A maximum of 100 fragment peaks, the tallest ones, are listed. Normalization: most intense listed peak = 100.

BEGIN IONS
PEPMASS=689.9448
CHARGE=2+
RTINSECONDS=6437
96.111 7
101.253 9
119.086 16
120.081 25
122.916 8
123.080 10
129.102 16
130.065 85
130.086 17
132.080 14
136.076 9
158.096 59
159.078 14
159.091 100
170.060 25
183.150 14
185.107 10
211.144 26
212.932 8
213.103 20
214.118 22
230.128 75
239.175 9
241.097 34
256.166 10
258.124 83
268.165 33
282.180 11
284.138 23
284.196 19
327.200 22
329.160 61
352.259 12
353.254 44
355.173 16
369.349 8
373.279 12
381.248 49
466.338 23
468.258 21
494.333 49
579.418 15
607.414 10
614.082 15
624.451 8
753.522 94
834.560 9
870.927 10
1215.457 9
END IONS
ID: WAAALIPLGLLLK
Match probability: 90%
Calculated monoisotopic mass: 1377.8748 Da | Intensity explained: 50% | Bonds covered: 4 of 12 | Protein's organism: Priestia megaterium | Precursor neutral mass: 1377.875 Da
Labelled peaks:
| m/z | ion |
|---|---|
| 373.28 | y3 |
| 753.52 | y7 |
| 258.12 | b2 |
| 329.16 | b3 |
| 129.10 | y1-H2O |
| 130.09 | y1-NH3 |
| 230.13 | a2 |
| 214.12 | int AAA |
| 256.17 | int AAL |
| 268.17 | int PLG |
| 284.20 | int LGL |
| 381.25 | int IPLG |
| 494.33 | int PLGLL |
| 607.41 | int PLGLLL |
| 159.09 | imm(W) |

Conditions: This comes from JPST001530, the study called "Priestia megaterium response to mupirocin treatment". Sample: Priestia megaterium NBRC 15308 = ATCC 14581. The sample: strain: NBRC 15308 (ATCC 14581). Digestion of the proteins employed trypsin. Analysis was carried out on Q Exactive.